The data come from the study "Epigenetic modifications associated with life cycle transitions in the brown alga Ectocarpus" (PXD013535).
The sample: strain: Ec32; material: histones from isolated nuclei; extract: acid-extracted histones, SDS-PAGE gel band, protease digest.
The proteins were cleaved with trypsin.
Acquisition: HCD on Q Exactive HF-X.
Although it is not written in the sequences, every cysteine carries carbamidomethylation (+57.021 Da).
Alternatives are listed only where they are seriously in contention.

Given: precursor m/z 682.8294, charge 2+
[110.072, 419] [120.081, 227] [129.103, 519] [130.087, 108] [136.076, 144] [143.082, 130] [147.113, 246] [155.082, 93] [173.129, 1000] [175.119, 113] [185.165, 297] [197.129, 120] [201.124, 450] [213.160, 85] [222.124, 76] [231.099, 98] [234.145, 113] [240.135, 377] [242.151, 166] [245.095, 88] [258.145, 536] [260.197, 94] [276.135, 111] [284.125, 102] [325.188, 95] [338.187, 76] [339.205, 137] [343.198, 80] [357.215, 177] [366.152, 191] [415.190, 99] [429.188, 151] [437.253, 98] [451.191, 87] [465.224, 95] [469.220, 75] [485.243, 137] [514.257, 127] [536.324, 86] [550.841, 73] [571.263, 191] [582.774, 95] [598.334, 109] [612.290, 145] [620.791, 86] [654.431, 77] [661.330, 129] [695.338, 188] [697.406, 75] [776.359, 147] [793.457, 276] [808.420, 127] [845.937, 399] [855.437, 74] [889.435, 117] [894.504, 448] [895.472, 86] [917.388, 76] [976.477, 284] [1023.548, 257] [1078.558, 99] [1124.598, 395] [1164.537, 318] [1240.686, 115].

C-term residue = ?
K = lysine.

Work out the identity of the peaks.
[(110.072, "Imm-H"), (120.081, "Imm-F"), (129.103, "y(1)-H2O"), (130.087, "y(1)-NH3"), (147.113, "y(1)"), (173.129, "a(2)"), (201.124, "b(2)"), (240.135, "b(3)-H2O"), (258.145, "b(3)"), (514.257, "y(4)"), (582.774, "y(10)²⁺"), (661.330, "y(5)"), (776.359, "y(6)"), (889.435, "y(7)"), (976.477, "y(8)"), (1164.537, "y(10)")]

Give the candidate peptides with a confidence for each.
  SLGMSLDFHETK - confident, 99%
Probable second peptide in the scan: AAVTETGSLVVYR (2+, m/z 683.37): b(2) 143.082, y(1) 175.119, b(3) 242.151, b(4) 343.198, y(3) 437.253, y(4) 536.324, y(7) 793.457, y(8) 894.504, y(9) 1023.548, y(10) 1124.598